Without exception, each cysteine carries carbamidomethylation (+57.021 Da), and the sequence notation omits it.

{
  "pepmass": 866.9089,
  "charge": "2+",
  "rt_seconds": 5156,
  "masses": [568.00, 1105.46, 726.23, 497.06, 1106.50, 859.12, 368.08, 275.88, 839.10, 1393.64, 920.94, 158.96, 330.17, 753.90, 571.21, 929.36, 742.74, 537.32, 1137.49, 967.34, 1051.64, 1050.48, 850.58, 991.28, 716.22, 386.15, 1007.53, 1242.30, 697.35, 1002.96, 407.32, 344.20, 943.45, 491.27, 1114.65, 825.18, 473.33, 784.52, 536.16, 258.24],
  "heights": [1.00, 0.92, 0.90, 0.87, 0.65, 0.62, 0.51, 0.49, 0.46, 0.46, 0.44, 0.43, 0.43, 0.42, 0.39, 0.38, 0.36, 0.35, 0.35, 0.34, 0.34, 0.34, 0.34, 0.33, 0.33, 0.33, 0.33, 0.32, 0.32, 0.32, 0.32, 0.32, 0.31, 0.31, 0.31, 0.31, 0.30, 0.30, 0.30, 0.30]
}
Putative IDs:
1) FQNTQFQLADM(ox)FAR (confidence 0.90)
Modifications: oxidation on M11
Elemental formula: C77H113N21O23S
Calculated mass: 1731.8039 Da
Precursor error: -0.4 ppm
Protein match: Acyl-CoA dehydrogenase, C-terminal domain protein (HMPREF0389_00744, D6GPX1)
Position in protein: 278-291
Order not shown by the fragments: F1-Q2, N3-T4, A9-R14
Peak labels:
* 258.24 = b2-H2O
* 275.88 = b2
* 491.27 = b4
* 726.23 = y6
* 839.10 = y7
* 967.34 = y8
* 1007.53 = b8
* 1114.65 = y9
* 1242.30 = y10

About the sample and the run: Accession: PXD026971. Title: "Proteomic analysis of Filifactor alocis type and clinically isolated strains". The sample under study is from Filifactor alocis. Recorded for this sample: material: cells; medium: fastidious anaerobe agar; time: 3 days; extract: tryptic digest (PreOmics iST). The sample was digested using trypsin. Instrument = Orbitrap Fusion; fragmentation = HCD. Fragment m/z values are accurate only to about 0.5.